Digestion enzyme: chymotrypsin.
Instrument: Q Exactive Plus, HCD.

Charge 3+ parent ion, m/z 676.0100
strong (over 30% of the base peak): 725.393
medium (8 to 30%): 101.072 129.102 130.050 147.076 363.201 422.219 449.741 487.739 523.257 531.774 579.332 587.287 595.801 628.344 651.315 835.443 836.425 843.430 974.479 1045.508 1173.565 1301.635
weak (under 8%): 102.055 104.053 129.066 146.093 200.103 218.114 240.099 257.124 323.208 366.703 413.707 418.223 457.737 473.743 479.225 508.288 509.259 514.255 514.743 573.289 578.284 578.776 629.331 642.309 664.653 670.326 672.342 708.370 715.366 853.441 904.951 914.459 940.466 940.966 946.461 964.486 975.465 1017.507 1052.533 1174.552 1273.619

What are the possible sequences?
KARTEEQMAQQPPKGQAQ (99%)

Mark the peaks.
147.076 y1+
218.114 y2+
628.344 y6+
725.393 y7+
363.201 y7++
853.441 y8+
1052.533 y10+
715.366 b6+
843.430 b7+
422.219 b7++
974.479 b8+
487.739 b8++
1045.508 b9+
523.257 b9++
1173.565 b10+
587.287 b10++
1301.635 b11+
651.315 b11++
904.951 b16++
940.466 b17++
129.066 y1-H2O+
130.050 y1-NH3+
200.103 y2-H2O+
514.255 y5-NH3+
708.370 y7-NH3+
836.425 y8-NH3+
964.486 y9-NH3+
413.707 b7-NH3++
479.225 b8-NH3++
514.743 b9-NH3++
578.284 b10-H2O++
578.776 b10-NH3++
642.309 b11-H2O++
1017.507 a9+
670.326 precursor-NH3+++
257.124 int QQ
323.208 int PPK
508.288 int PPKGQ
101.072 immonium Q
102.055 immonium E
104.053 immonium M
940.966 b17++ 13C

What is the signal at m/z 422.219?
Ion: b7++. m/z: 422.219. Corresponds to the first 7 residues (KARTEEQ), charge 2+.

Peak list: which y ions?
y1, y2, y6, y7, y8 and y10.

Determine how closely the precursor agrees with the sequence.
That is an error of +1.0 ppm, since the calculated m/z is 676.0093.